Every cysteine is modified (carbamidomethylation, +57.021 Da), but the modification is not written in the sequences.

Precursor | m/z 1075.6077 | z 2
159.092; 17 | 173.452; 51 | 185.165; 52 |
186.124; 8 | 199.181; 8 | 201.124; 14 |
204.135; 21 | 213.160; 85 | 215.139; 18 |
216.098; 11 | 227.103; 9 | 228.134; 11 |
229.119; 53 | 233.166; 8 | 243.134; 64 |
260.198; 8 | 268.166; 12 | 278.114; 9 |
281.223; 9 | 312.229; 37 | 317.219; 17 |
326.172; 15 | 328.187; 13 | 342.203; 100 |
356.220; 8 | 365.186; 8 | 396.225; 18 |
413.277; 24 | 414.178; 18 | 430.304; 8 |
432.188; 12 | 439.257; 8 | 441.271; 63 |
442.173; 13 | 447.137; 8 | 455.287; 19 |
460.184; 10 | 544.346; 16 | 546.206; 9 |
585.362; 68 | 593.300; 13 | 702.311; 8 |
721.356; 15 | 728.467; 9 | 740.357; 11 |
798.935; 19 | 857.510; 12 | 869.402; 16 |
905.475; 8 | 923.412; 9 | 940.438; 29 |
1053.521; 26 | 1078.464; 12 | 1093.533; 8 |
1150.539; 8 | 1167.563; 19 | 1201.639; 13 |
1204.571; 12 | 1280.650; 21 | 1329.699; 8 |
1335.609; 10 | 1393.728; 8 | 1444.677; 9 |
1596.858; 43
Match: VIVELPGLQNTEEAINLIGK
Confidence in the match: very strong, 99%
Modifications: none
Molecular formula: C96H164N24O31
Theoretical neutral mass: 2149.1994 Da
Precursor error: +0.7 ppm
Matched intensity: 38%
Protein match: Protein translocase subunit SecD (secD, D5RBP1)
Organism: Fusobacterium nucleatum
Neutral mass: 2149.201 Da
Stretches of unproven order: V1-I2, P6-L8, N10-E12, A14-I15, G19-K20
Peak identities:
185.165	a2
186.124	y2-H2O
204.135	y2
213.160	b2
268.166	int(LPG)
312.229	b3
317.219	y3
396.225	int(PGLQ)
413.277	y4-NH3
430.304	y4
439.257	int(VELP)
441.271	b4
455.287	int(IVEL)
544.346	y5
728.467	y7
798.935	y15 2+
857.510	y8
1201.639	y11
1329.699	y12
1596.858	y15
Probably mixed in: IEVVICNNDGMALGAVESMK [z=2] - b2 243.134, b3 342.203, y3 365.186, y5 593.300, y7 721.356, y9 905.475, y11 1093.533

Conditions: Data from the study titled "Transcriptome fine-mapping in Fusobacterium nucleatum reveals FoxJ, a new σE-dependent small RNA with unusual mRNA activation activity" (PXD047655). The sample was prepared from Fusobacterium nucleatum subsp. nucleatum ATCC 23726. Experimental condition: strain: ATCC 23726; material: cells; genome: NZ_CP028109.1. Digest: trypsin. Spectra were recorded on Orbitrap Fusion using HCD fragmentation.